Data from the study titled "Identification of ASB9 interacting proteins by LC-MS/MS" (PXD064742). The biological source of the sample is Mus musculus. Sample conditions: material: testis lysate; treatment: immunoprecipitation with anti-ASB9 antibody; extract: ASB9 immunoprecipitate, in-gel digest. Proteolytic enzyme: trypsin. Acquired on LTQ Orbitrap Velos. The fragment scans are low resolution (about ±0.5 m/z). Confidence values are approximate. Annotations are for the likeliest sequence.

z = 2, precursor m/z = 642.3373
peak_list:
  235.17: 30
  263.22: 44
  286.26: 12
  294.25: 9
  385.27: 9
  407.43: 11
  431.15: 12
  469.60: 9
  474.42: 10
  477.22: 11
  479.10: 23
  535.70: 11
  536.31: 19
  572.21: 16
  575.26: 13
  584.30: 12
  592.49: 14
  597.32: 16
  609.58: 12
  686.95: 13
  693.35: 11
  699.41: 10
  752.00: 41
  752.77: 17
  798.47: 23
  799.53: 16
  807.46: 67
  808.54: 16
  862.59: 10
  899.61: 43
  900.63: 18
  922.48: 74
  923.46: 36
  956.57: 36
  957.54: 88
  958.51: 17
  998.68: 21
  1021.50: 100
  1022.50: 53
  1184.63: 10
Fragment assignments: 597.32 is y4+, 807.46 is y6+ +PI, 922.48 is y7+ +D, 1021.50 is y8+ +V, 1184.63 is y9+ +Y, 263.22 is b2+ +VY, 477.22 is b4+ +VD, 693.35 is y5-NH3+, 235.17 is a2+, 808.54 is y6+ isotope, 923.46 is y7+ isotope, 1022.50 is y8+ isotope
Possible peptides:
1) VYVDPITYWK 0.99
Modified residues: none; Formula: C64H90N12O16; Monoisotopic mass: 1282.6598 Da; Backbone bonds with an ion: 5 of 9; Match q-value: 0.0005; Protein match: Cation channel sperm-associated protein 3 (Catsper3, Q80W99); Species: Mus musculus; Order taken from the database: P5-I6, T7-K10